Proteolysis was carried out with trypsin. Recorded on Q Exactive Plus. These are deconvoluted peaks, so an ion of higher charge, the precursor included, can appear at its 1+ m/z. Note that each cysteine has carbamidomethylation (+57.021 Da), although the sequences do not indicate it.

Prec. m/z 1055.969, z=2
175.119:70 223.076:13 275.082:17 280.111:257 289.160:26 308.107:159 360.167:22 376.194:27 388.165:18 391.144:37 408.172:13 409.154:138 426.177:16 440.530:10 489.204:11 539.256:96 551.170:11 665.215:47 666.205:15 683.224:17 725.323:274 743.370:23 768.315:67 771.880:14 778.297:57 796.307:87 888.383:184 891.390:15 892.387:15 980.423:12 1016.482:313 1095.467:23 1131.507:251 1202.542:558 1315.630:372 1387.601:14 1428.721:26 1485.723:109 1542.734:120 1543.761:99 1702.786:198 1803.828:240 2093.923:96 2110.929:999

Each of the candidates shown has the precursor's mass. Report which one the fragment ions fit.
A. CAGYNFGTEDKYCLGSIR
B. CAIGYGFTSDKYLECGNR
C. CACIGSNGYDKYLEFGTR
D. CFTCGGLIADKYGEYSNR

CFTCGGLIADKYGEYSNR (D). Matched b and y fragment ions: 1 for A, 2 for B, 1 for C and 23 for D.

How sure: 99%
Peaks accounted for:
2110.929: parent
1202.542: y10
1315.630: y11
1016.482: y8
725.323: y6
280.111: a2
1131.507: y9
1803.828: y16
1702.786: y15
888.383: y7
308.107: b2
409.154: b3
1542.734: y14
1485.723: y13
539.256: y4
796.307: b7
175.119: y1
768.315: a7
778.297: b7-H2O
665.215: b6-H2O
391.144: b3-H2O
376.194: y3
1428.721: y12
289.160: y2
743.370: y13(2+)
1095.467: b10
388.165: internal CGGL
275.082: internal CGG
683.224: b6
892.387: b8-H2O+i
891.390: b8-H2O
771.880: y14(2+)
980.423: b9
551.170: b4-H2O